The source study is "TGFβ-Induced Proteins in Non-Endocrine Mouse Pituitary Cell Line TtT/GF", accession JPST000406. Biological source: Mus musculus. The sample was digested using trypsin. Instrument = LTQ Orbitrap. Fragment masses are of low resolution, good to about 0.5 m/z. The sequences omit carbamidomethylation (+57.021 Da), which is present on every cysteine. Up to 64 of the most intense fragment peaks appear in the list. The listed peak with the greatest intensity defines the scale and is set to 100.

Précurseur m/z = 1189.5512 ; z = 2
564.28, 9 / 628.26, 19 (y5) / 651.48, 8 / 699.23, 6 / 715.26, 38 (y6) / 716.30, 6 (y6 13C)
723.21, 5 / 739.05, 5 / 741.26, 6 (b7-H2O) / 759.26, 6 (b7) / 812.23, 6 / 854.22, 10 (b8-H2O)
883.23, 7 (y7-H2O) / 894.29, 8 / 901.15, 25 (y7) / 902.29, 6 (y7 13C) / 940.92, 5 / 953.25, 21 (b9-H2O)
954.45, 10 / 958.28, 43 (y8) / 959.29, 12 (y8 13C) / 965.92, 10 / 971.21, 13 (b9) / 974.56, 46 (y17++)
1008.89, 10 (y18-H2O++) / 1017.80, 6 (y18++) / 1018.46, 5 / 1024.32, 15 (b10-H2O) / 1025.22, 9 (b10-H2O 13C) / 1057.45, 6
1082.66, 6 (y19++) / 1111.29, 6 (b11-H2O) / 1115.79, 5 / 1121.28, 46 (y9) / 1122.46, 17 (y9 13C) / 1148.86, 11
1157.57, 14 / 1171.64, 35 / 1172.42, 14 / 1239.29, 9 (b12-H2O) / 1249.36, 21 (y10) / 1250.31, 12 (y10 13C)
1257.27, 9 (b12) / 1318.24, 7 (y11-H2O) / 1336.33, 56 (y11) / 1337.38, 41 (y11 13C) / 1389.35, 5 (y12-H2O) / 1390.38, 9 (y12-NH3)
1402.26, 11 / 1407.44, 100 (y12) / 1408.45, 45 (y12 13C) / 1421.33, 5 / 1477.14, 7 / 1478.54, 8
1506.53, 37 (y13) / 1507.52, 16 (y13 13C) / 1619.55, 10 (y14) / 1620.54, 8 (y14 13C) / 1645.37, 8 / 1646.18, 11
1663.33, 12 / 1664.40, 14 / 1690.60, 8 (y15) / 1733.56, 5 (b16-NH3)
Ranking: {"LTESPCALVASQYGWSGNM(+15.99)ER(+6.02)": 0.99}
PTMs: oxidation on M19 and a heavy SILAC label on R21
Chemical formula: C94[13C]6H154N28O35S2
Matched intensity: 76%
Backbone bonds with an ion: 14 of 20
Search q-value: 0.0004
Residues the ladder does not order: L1-T2, P5-C6, G17-R21